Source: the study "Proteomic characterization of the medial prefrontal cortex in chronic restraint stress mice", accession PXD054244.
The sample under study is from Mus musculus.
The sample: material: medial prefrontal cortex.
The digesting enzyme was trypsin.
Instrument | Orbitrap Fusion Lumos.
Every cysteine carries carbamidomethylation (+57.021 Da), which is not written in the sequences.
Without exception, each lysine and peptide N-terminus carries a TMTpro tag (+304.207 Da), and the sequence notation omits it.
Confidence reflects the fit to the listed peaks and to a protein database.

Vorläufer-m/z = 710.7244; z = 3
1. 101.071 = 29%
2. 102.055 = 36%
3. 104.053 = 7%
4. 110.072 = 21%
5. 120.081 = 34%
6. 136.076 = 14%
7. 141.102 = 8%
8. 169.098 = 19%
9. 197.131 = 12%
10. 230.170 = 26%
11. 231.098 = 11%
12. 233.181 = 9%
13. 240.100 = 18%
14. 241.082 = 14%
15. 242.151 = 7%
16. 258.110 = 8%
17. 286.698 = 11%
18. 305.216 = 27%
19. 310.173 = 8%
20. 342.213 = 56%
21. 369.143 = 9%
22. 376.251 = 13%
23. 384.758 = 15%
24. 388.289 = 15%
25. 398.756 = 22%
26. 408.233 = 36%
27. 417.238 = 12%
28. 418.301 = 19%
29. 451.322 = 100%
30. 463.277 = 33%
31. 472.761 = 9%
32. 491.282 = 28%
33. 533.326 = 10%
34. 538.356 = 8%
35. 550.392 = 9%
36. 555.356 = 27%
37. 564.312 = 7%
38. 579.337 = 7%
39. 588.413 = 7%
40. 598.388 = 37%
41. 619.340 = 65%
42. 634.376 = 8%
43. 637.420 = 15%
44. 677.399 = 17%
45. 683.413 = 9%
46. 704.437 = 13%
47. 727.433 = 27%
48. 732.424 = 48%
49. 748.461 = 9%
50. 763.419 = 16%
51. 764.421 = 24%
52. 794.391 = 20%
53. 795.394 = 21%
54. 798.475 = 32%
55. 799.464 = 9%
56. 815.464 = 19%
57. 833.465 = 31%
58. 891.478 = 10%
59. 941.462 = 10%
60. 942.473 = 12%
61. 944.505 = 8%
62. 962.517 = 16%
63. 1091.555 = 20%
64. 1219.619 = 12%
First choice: ADQLTEEQIAEFK
Reliability: 99%
Next best: nothing close
Mods: only the fixed ones | Intensity explained: 49% | Cleavages seen: 12 of 12 | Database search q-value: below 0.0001 | Observed mass: 2129.151 Da | Order not shown by the fragments: none
Peak labels: 451.32 (y1) | 619.34 (b3) | 732.42 (b4) | 598.39 (y2) | 102.06 (imm(E)) | 120.08 (imm(F)) | 798.48 (y4) | 833.47 (b5) | 101.07 (imm(Q)) | 491.28 (b2) | 305.22 (cleaved tag) | 727.43 (y3) | 1091.56 (b7) | 815.46 (b5-H2O) | 240.10 (EQ-H2O internal) | 962.52 (b6) | 376.25 (b1) | 1219.62 (b8) | 231.10 (TE internal) | 258.11 (EQ internal) | 944.51 (b6-H2O) | 242.15 (QL internal)
Probably co-isolated: IDTEQGTSILQSVK [z=3] - 533.33 (b2) | 550.39 (y2) | 634.38 (b3) | 637.42 (y3) | 763.42 (b4) | 891.48 (b5)